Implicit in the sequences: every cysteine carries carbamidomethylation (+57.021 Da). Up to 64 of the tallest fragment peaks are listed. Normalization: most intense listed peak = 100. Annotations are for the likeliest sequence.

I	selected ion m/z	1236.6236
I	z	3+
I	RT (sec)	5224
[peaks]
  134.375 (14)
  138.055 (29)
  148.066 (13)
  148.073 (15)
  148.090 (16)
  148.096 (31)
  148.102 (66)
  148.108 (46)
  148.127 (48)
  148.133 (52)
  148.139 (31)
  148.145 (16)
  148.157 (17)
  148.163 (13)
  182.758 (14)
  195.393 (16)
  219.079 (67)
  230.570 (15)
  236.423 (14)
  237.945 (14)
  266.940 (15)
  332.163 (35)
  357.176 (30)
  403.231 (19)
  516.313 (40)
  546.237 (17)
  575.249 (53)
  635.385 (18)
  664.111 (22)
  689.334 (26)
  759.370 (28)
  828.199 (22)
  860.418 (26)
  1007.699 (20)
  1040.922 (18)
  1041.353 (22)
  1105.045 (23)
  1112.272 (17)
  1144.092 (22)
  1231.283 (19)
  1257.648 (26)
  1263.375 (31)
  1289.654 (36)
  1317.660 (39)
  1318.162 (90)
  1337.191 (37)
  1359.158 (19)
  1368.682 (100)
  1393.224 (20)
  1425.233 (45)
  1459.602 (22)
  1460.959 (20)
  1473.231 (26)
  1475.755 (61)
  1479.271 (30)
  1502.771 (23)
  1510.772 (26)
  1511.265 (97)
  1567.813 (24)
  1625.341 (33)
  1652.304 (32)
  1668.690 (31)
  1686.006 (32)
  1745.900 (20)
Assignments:
219.079 b2+
332.163 b3+
403.231 y4+
516.313 y5+
575.249 b5+
759.370 b7+
860.418 b8+
1317.660 y25++
1318.162 y25++ iso1
1359.158 b26-NH3++
1510.772 y29++
Matches:
* AM(ox)LQDIATLTGGTVISEEIGM(ox)ELEKATLEDLGQAK, 90%
Formula: C157H267N39O59S2 | Precursor error: -1.2 ppm | Matched intensity: 22% | Cleavages seen: 9 of 34 | Organism: Escherichia coli | Measured neutral mass: 3706.849 Da | Order not fixed by the main ion series: A1-M2, Q4-D5, L9-T10, G11-D30, G32-K35

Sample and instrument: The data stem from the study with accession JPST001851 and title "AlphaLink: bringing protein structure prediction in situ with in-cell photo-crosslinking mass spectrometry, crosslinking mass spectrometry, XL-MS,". Sample species: Escherichia coli. Sample conditions: run type: fraction series; strain: K12; material: cells; treatment: photo-leucine labelling and in-cell UV crosslinking; dose: 0.75 mM photo-leucine; time: 22 h growth; medium: M9 minimal medium with 0.2% glucose; extract: membrane fraction, crosslinked peptides enriched by SCX and SEC; fraction: SCX20_SEC6. For digestion, trypsin was used. Instrument = Orbitrap Fusion Lumos.